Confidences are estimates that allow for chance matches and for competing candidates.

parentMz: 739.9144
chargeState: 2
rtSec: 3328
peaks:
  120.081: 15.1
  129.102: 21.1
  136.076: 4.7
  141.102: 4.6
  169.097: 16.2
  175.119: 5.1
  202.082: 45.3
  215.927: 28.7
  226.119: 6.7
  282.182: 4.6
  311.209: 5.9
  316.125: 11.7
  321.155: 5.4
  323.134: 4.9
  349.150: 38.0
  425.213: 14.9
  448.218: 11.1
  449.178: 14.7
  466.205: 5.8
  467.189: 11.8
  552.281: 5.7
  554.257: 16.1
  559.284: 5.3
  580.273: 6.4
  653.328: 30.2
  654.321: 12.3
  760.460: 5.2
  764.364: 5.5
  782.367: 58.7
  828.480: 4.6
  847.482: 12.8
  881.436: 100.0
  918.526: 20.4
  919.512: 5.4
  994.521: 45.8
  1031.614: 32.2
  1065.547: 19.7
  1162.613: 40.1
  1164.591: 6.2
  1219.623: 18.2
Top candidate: SNFVLASSLKEVGK - 90%
PTMs: none | Elemental formula: C66H111N17O21 | Calculated mass: 1477.8140 Da | Explained intensity: 28% | Backbone bonds with an ion: 6 of 13 | Protein match: BMP family protein (lpp, Q4U3W7) | Residues: 275-288 | Taxon: Streptococcus mutans
Assignments:
120.081,immonium F
129.102,y(1)-H2O+
202.082,b(2)+
321.155,a(3)+
349.150,b(3)+
448.218,b(4)+
760.460,y(7)+
847.482,y(8)+
918.526,y(9)+
1031.614,y(10)+

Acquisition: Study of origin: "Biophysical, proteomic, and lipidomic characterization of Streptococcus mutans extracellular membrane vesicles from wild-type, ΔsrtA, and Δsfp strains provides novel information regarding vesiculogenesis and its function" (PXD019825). The sample material stems from Streptococcus mutans serotype C. enzyme=trypsin. The measurements were made on Q Exactive HF.